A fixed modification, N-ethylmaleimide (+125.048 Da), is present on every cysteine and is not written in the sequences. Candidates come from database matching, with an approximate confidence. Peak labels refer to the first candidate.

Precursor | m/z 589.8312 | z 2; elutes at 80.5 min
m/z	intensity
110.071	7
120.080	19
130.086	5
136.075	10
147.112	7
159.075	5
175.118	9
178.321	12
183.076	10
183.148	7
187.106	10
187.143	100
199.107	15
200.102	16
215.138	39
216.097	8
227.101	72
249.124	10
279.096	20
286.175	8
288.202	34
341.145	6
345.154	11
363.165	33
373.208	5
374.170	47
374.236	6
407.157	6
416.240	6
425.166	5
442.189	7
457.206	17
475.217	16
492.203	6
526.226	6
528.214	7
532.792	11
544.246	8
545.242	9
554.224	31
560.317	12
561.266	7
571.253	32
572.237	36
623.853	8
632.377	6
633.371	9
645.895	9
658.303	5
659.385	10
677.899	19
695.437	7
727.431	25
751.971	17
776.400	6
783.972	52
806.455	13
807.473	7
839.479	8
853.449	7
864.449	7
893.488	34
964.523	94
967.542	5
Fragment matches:
m/z 147.112: y1+ +K
m/z 374.236: y3+ +NL
m/z 560.317: y4+ +W
m/z 659.385: y5+ +V
m/z 806.455: y6+ +F
m/z 893.488: y7+ +S
m/z 964.523: y8+ +A
m/z 215.138: b2+ +TL
m/z 286.175: b3+ +A
m/z 373.208: b4+ +S
m/z 130.086: y1-NH3+
m/z 187.143: a2+
m/z 120.080: Imm-F
Matches:
1. TLASFVWNLK (near certain, 99%)
Modified residues: none | Chemical formula: C57H87N13O14 | Error: -1.4 ppm | Intensity explained: 32% | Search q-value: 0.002 | Observed mass: 1177.648 Da | Specificity: one end was not made by the enzyme

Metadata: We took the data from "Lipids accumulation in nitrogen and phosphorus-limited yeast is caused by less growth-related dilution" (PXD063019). The study covers Yarrowia lipolytica and Rhodotorula toruloides. Protein cleavage by trypsin. The experiment used HCD for fragmentation.